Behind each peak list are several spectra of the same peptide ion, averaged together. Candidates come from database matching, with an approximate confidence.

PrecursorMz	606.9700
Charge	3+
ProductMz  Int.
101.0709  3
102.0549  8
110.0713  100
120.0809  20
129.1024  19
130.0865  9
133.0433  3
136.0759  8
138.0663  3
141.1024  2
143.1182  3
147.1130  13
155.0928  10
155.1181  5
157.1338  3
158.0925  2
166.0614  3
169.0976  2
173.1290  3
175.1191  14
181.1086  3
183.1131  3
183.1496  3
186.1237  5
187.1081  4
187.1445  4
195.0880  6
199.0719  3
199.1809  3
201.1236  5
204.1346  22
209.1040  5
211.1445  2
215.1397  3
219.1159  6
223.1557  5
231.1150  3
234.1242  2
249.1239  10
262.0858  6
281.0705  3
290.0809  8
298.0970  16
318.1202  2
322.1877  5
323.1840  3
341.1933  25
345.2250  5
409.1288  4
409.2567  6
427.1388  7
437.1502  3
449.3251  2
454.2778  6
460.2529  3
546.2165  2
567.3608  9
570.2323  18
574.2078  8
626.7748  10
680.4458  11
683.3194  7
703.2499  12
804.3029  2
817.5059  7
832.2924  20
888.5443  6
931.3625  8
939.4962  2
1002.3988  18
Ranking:
* HC[Carbamidomethyl]EFEEVAHLLIHGK, 99%
Modifications: carbamidomethylation on C2
Molecular formula: C81H123N23O23S
Species: Escherichia coli
Residues the ladder does not order: H1-C2
Interpreted peaks:
imm. E 102.0549
imm. H 110.0713
imm. F 120.0809
y1-18 129.1024
y1-17 130.0865
imm. C(cam) 133.0433
y1 147.1130
int(AH-28) 181.1086
y2-18 186.1237
y2-17 187.1081
int(HG) 195.0880
y2 204.1346
int(AH) 209.1040
int(C[Carbamidomethyl]E-28) 262.0858
int(C[Carbamidomethyl]E) 290.0809
b2 298.0970
int(AHL) 322.1877
y3-18 323.1840
y3 341.1933
b3-18 409.1288
y7^2 409.2567
b3 427.1388
int(C[Carbamidomethyl]EF) 437.1502
y4 454.2778
a4 546.2165
y5 567.3608
b9^2 570.2323
b4 574.2078
b10^2 626.7748
y6 680.4458
b11^2 683.3194
b5 703.2499
a6 804.3029
y7 817.5059
b6 832.2924
y8 888.5443
b7 931.3625
b8 1002.3988

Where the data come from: Origin (species): Escherichia coli. Fragmentation method: HCD.